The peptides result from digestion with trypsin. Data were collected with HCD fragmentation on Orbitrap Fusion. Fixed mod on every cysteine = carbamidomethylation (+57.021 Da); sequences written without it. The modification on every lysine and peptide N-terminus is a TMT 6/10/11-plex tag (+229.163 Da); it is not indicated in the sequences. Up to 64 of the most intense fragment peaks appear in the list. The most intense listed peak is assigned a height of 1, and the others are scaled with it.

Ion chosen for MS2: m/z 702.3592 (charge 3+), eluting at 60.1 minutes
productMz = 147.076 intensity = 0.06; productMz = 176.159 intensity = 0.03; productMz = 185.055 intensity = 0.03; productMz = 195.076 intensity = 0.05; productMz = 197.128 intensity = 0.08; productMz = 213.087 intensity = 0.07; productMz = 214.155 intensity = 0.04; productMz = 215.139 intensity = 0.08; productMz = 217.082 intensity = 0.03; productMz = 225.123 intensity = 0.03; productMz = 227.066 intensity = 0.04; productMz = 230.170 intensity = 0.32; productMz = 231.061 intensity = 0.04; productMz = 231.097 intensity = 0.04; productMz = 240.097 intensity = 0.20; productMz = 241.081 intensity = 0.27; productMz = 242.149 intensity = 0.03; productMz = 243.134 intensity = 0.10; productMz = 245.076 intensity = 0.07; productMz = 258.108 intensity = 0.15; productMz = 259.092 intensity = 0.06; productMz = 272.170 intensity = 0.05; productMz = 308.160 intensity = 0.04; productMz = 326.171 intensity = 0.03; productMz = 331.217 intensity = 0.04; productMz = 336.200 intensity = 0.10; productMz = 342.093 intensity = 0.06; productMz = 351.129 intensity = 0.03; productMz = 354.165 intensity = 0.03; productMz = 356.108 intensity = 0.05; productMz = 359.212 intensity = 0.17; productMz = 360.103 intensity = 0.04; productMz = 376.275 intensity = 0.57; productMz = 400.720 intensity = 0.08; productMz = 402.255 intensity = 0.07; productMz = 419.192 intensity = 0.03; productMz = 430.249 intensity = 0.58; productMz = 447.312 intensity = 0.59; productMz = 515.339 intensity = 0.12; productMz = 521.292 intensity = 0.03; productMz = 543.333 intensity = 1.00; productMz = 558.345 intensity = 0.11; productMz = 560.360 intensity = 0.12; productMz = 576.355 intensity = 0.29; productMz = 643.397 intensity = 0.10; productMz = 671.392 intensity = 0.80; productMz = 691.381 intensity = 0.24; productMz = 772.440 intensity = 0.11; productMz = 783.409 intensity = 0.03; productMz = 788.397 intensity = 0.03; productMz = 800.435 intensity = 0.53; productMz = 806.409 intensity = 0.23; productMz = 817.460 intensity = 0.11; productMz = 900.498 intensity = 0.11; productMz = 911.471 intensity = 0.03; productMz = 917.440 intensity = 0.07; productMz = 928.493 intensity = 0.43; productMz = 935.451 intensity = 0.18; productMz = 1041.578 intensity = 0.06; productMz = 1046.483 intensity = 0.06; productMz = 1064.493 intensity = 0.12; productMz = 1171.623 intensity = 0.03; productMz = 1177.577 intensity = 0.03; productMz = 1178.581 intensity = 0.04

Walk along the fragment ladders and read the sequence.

The precursor's neutral mass is 2104.056 Da, given m/z 702.3592 and charge 3+.

y ladder, starting at 19.018 for water plus a proton, read from the C-terminus:
y1 376.275: +357.257 = K(+229.16)
y2 447.312: +71.037 = A
y3 576.355: +129.043 = E
y4 691.381: +115.026 = D
y5 806.409: +115.028 = D
y6 935.451: +129.042 = E
y7 1064.493: +129.042 = E
y8 1177.577: +113.084 = L/I
From the last y ion up to MH+: 927.49 = an open gap

The b series is read from the N-terminus and starts from a proton (1.007):
b1 359.212: +358.205 = E with the terminal +229.16
b2 430.249: +71.037 = A
b3 543.333: +113.084 = L/I
b4 671.392: +128.059 = Q
b5 800.435: +129.043 = E
b6 928.493: +128.058 = Q
b7 1041.578: +113.085 = L/I

The spectrum matches EALQEQLEEDDEAK, whose calculated mass is 2104.058 Da. The steps do not tell L from I, so the letters chosen there are not shown by the ladders.

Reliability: near certain, 99%
Interpreted peaks: 543.333 is b3, 671.392 is b4, 447.312 is y2, 430.249 is b2, 376.275 is y1, 800.435 is b5, 928.493 is b6, 230.170 is cleaved tag, 576.355 is y3, 241.081 is internal-EE-H2O, 691.381 is y4, 806.409 is y5, 240.097 is internal-QE-H2O, 935.451 is y6, 359.212 is b1, 258.108 is internal-QE, 515.339 is a3, 1064.493 is y7, 558.345 is y3-H2O, 900.498 is a6, 772.440 is a5, 643.397 is a4, 243.134 is internal-LE, 215.139 is internal-LE-CO, 917.440 is y6-H2O, 245.076 is internal-ED, 402.255 is a2, 342.093 is internal-EDD-H2O, 1046.483 is y7-H2O, 1041.578 is b7, 259.092 is internal-EE, 227.066 is internal-ED-H2O, 231.061 is internal-DD, 231.097 is internal-EE-CO, 331.217 is a1, 214.155 is internal-LQ-CO, 360.103 is internal-EDD, 1178.581 is y8 iso1, 911.471 is b6-NH3, 242.149 is internal-LQ, 1177.577 is y8, 217.082 is internal-ED-CO, 788.397 is y5-H2O, 225.123 is internal-LE-H2O, 783.409 is b5-NH3